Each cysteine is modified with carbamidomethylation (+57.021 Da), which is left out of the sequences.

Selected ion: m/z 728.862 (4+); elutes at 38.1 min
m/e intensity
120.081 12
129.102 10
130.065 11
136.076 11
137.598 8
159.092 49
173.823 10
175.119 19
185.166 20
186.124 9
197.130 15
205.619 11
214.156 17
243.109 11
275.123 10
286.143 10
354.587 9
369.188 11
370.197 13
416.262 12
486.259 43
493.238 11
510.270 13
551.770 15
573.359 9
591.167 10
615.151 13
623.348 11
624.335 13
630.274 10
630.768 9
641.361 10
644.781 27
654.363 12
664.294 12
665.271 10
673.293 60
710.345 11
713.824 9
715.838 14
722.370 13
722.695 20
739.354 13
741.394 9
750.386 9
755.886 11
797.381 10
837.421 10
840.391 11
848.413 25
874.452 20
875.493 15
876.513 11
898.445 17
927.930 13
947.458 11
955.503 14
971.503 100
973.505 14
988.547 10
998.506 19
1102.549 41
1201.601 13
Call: QLQSALVETAQNNQDAVMPGYTHLQR
Probability correct: 0.90
Chemical formula: C123H198N38O42S
Protein: Argininosuccinate lyase (argH, Q8X730)
Location: 134-159
Observed mass: 2911.419 Da
What each peak is: 136.076 imm Y | 175.119 y1 | 214.156 a2 | 416.262 y3 | 486.259 y8++ | 510.270 b5-H2O | 551.770 y9++ | 623.348 b6-H2O | 624.335 b6-NH3 | 641.361 b6 | 654.363 y5 | 848.413 y23+++ | 874.452 y7 | 927.930 y16-NH3++ | 971.503 y8 | 1102.549 y9 | 1201.601 y10

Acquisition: The study's record names Escherichia coli and Saccharomyces cerevisiae. The sample: material: recombinant Trx-Pol32 RBM (aa 248-264) fusion protein expressed in E. coli; treatment: in vitro kinase reaction with TAP-tagged Cka2. The protease used was trypsin. Fragmentation: HCD; instrument: Orbitrap Exploris 480.